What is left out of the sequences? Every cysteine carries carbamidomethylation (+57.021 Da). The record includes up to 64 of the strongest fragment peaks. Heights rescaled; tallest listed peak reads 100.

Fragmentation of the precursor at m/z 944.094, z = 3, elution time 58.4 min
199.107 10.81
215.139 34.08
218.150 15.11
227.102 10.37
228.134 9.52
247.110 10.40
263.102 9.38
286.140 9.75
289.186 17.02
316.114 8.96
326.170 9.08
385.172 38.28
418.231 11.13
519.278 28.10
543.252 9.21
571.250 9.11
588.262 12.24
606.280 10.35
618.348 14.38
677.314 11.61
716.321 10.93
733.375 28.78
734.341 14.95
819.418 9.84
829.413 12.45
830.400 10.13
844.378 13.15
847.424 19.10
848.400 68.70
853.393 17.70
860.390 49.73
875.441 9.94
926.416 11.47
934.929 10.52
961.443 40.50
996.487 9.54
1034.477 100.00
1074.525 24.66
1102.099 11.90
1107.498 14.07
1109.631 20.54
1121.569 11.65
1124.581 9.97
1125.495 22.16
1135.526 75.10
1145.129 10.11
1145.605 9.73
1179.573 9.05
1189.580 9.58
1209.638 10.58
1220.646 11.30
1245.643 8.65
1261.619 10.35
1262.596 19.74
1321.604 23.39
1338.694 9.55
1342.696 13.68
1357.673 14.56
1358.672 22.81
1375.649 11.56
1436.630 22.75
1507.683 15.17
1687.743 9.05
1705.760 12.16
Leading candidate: TLFDEAGLDYPTADWTWDDVTEAAK, probability 0.99
PTMs: none
Monoisotopic mass: 2829.2657 Da
Bonds covered: 19 of 24
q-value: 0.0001
Measured neutral mass: 2829.260 Da
Annotation:
199.107 10.81 [int(PT)]
215.139 34.08 [b2]
218.150 15.11 [y2]
227.102 10.37 [unknown]
228.134 9.52 [unknown]
247.110 10.40 [unknown]
263.102 9.38 [int(FD)]
286.140 9.75 [int(GLD)]
289.186 17.02 [y3]
316.114 8.96 [int(DEA)]
326.170 9.08 [unknown]
385.172 38.28 [int(PTAD)]
418.231 11.13 [y4]
519.278 28.10 [y5]
543.252 9.21 [unknown]
571.250 9.11 [int(PTADW)]
588.262 12.24 [b5-H2O]
606.280 10.35 [b5]
618.348 14.38 [y6]
677.314 11.61 [b6]
716.321 10.93 [b7-H2O]
733.375 28.78 [y7]
734.341 14.95 [b7]
819.418 9.84 [unknown]
829.413 12.45 [b8-H2O]
830.400 10.13 [y8-H2O]
844.378 13.15 [y15-H2O^2]
847.424 19.10 [b8]
848.400 68.70 [y8]
853.393 17.70 [y15^2]
860.390 49.73 [unknown]
875.441 9.94 [unknown]
926.416 11.47 [y16-NH3^2]
934.929 10.52 [y16^2]
961.443 40.50 [unknown]
996.487 9.54 [unknown]
1034.477 100.00 [y9]
1074.525 24.66 [unknown]
1102.099 11.90 [unknown]
1107.498 14.07 [b10-H2O]
1109.631 20.54 [unknown]
1121.569 11.65 [unknown]
1124.581 9.97 [unknown]
1125.495 22.16 [b10]
1135.526 75.10 [y10]
1145.129 10.11 [unknown]
1145.605 9.73 [unknown]
1179.573 9.05 [unknown]
1189.580 9.58 [unknown]
1209.638 10.58 [unknown]
1220.646 11.30 [unknown]
1245.643 8.65 [unknown]
1261.619 10.35 [unknown]
1262.596 19.74 [unknown]
1321.604 23.39 [y11]
1338.694 9.55 [unknown]
1342.696 13.68 [unknown]
1357.673 14.56 [unknown]
1358.672 22.81 [unknown]
1375.649 11.56 [unknown]
1436.630 22.75 [y12]
1507.683 15.17 [y13]
1687.743 9.05 [y15-H2O]
1705.760 12.16 [y15]

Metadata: The digest was prepared with trypsin.